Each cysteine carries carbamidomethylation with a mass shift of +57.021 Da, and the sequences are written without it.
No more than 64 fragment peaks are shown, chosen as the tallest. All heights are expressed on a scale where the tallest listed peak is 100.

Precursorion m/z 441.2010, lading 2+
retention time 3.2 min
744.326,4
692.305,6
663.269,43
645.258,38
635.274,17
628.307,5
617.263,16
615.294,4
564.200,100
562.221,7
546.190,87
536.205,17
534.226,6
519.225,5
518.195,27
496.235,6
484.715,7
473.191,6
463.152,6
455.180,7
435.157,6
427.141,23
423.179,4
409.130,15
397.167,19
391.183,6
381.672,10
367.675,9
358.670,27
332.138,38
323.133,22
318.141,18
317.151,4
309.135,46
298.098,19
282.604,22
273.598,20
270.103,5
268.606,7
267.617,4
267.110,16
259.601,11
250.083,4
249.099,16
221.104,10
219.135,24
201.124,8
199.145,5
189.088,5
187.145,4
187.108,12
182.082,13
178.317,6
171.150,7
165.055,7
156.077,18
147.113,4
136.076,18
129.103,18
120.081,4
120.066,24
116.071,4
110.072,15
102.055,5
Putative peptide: EHCHVVT (99%)
Modified residues: only the fixed ones
Monoisotopic mass: 880.3861 Da
Mass error: +1.5 ppm
Explained intensity: 65%
Cleavages seen: 5 of 6
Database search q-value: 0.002
Protein match: Serine hydroxymethyltransferase, cytosolic (SHMT1, P34896)
Position in protein: 246-252
Neutral mass: 880.387 Da
Termini: one end was not made by the enzyme
Explained peaks: 102.055 (a1), 110.072 (H immonium), 120.066 (y1), 171.150 (VV-CO internal), 199.145 (VV internal), 201.124 (y2-H2O), 219.135 (y2), 249.099 (b2-H2O), 267.110 (b2), 270.103 (HC-CO internal), 273.598 (b4-H2O++), 282.604 (b4++), 298.098 (HC internal), 323.133 (b5-H2O++), 332.138 (b5++), 367.675 (y6-H2O++), 381.672 (b6++), 397.167 (CHV internal), 409.130 (b3-H2O), 427.141 (b3), 435.157 (HCH internal), 496.235 (CHVV internal), 534.226 (HCHV internal), 536.205 (a4), 546.190 (b4-H2O), 564.200 (b4), 615.294 (y5), 635.274 (a5), 645.258 (b5-H2O), 663.269 (b5), 744.326 (b6-H2O)

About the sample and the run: Species sampled: Homo sapiens. Experimental condition: method: Orbitrap Fusion Lumos, chymotrypsin digest, EThcD. Enzyme used for proteolysis: chymotrypsin. How were the ions fragmented? By HCD.